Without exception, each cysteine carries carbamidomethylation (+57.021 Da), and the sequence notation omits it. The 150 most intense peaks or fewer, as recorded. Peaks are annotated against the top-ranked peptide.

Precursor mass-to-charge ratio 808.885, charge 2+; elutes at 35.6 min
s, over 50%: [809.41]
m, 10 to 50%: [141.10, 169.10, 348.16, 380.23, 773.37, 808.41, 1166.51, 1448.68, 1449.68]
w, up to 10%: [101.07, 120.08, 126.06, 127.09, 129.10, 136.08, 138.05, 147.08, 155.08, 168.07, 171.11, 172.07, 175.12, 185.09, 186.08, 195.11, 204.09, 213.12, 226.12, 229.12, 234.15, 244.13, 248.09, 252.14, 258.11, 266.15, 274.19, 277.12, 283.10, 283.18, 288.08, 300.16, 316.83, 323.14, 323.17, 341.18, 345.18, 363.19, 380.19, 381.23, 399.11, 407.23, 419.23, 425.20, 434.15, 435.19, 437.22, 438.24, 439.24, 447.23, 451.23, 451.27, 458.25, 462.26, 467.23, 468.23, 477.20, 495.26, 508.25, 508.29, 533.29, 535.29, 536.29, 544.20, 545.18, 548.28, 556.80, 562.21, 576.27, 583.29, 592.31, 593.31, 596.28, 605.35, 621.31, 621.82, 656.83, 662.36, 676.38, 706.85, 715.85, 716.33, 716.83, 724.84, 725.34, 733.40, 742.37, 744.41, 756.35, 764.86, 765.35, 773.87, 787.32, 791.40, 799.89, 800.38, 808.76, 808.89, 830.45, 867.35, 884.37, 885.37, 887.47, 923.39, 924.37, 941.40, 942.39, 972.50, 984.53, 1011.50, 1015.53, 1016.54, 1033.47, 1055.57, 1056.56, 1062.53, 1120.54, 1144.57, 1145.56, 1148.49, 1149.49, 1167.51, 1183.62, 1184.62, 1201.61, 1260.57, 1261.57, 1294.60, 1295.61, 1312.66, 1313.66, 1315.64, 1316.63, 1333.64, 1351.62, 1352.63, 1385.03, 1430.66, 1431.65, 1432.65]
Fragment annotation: 248.09 y(2)+; 434.15 y(4)+; 562.21 y(5)+; 787.32 y(7)+; 884.37 y(8)+; 941.40 y(9)+; 1166.51 y(11)+; 1294.60 y(12)+; 1351.62 y(13)+; 1448.68 y(14)+; 724.84 y(14)++; 773.37 y(15)++; 169.10 b(2)+; 266.15 b(3)+; 323.17 b(4)+; 451.27 b(5)+; 676.38 b(7)+; 733.40 b(8)+; 830.45 b(9)+; 1055.57 b(11)+; 1183.62 b(12)+; 592.31 b(12)++; 1312.66 b(13)+; 656.83 b(13)++; 742.37 b(15)++; 288.08 y(3)-NH3+; 544.20 y(5)-H2O+; 545.18 y(5)-NH3+; 867.35 y(8)-NH3+; 923.39 y(9)-H2O+; 924.37 y(9)-NH3+; 1148.49 y(11)-H2O+; 1149.49 y(11)-NH3+; 1430.66 y(14)-H2O+; 1431.65 y(14)-NH3+; 716.33 y(14)-NH3++; 764.86 y(15)-NH3++; 141.10 a(2)+; 800.38 precursor-NH3++; 808.89 precursor++; 127.09 int(PG-CO); 155.08 int(PG); 172.07 int(GN); 195.11 int(PP); 226.12 int(PQ); 252.14 int(PPG); 258.11 int(QE); 283.18 int(PGK); 380.19 int(PQGP); 380.23 int(PPGK); 451.23 int(PPQQ); 508.29 int(PGKPQ); 101.07 Q immonium; 381.23 int(PPGK) 13C; 716.83 y(14)-NH3++ 13C; 725.34 y(14)++ 13C; 765.35 y(15)-NH3++ 13C; 773.87 y(15)++ 13C; 885.37 y(8)+ 13C; 942.39 y(9)+ 13C; 1056.56 b(11)+ 13C; 1167.51 y(11)+ 13C; 1184.62 b(12)+ 13C; 1295.61 y(12)+ 13C; 1313.66 b(13)+ 13C; 1352.63 y(13)+ 13C; 1432.65 y(14)-NH3+ 13C; 1449.68 y(14)+ 13C
Ranking:
1) APPGKPQGPPQQEGNN[+0.9840] 45%
2) APPGKPQGPPQQEGN[+0.9840]N 40%
The doubt is over which residue is modified.
Neutral mass: 1615.755 Da

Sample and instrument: The sample was taken from Homo sapiens. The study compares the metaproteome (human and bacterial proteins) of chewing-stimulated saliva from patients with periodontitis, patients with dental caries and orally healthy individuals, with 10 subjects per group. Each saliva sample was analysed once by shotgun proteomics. Sample details: material: stimulated saliva; extract: LysC and trypsin digest; method: nano-LC C18 reversed phase, Q Exactive HF, top12 DDA HCD. Fragmentation by HCD.